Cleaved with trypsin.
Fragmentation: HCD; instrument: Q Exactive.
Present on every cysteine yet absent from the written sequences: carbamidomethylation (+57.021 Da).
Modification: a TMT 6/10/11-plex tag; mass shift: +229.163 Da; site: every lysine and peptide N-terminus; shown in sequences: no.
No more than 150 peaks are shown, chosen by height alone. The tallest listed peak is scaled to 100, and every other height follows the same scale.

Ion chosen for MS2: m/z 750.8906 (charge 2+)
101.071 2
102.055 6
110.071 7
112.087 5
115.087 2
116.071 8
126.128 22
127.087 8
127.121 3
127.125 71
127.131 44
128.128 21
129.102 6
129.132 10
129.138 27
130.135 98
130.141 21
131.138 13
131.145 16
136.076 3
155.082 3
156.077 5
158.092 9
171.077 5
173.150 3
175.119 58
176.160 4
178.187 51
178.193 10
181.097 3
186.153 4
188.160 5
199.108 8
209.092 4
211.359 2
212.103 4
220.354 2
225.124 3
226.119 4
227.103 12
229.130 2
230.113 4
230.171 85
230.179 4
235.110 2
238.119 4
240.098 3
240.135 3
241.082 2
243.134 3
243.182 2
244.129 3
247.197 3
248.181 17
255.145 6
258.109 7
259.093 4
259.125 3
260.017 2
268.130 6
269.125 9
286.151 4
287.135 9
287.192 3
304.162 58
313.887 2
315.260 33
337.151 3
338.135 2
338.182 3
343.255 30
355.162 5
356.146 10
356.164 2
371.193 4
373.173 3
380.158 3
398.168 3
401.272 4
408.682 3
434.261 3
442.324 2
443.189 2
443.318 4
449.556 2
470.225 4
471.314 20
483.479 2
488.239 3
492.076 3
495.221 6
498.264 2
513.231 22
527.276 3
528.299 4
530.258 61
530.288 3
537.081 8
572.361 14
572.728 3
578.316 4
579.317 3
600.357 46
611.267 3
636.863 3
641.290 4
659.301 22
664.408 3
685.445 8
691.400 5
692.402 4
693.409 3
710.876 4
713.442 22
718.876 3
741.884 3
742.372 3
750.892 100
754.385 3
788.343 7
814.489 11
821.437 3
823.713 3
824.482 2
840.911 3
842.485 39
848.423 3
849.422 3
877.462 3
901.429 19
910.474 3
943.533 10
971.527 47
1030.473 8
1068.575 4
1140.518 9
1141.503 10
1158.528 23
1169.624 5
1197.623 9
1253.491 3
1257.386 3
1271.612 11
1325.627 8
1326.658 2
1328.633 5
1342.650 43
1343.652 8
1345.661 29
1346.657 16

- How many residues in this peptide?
  Length: 10 residues.

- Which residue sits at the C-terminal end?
  R, that is, arginine.

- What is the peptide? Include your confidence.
  IQELEEPEER - 99%

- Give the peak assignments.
  175.12 = y_1; 304.16 = y_2; 530.26 = y_4; 659.30 = y_5; 788.34 = y_6; 901.43 = y_7; 1030.47 = y_8; 1158.53 = y_9; 343.26 = b_1; 471.31 = b_2; 600.36 = b_3; 713.44 = b_4; 842.49 = b_5; 971.53 = b_6; 1068.58 = b_7; 1197.62 = b_8; 1326.66 = b_9; 158.09 = y_1-NH3; 286.15 = y_2-H2O; 287.14 = y_2-NH3; 513.23 = y_4-NH3; 641.29 = y_5-H2O; 1140.52 = y_9-H2O; 1141.50 = y_9-NH3; 315.26 = a_1; 443.32 = a_2; 572.36 = a_3; 685.45 = a_4; 814.49 = a_5; 943.53 = a_6; 1169.62 = a_8; 741.88 = parent-H2O^2; 742.37 = parent-NH3^2; 750.89 = parent^2; 199.11 = internal EP-CO; 209.09 = internal EP-H2O; 225.12 = internal EL-H2O; 227.10 = internal EP; 230.11 = internal QE-CO; 240.10 = internal QE-H2O; 241.08 = internal EE-H2O; 243.13 = internal EL; 258.11 = internal QE; 259.09 = internal EE; 338.14 = internal EEP-H2O; 356.15 = internal EEP; 371.19 = internal QEL; 101.07 = Imm-Q; 102.06 = Imm-E; 112.09 = Imm-R-NH3; 230.17 = cleaved tag; 126.13 = tag reporter; 127.12 = tag reporter; 127.13 = tag reporter; 127.13 = tag reporter; 128.13 = tag reporter; 129.13 = tag reporter; 129.14 = tag reporter; 130.14 = tag reporter; 130.14 = tag reporter; 131.14 = tag reporter; 131.15 = tag reporter

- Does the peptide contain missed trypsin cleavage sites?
  No site was missed.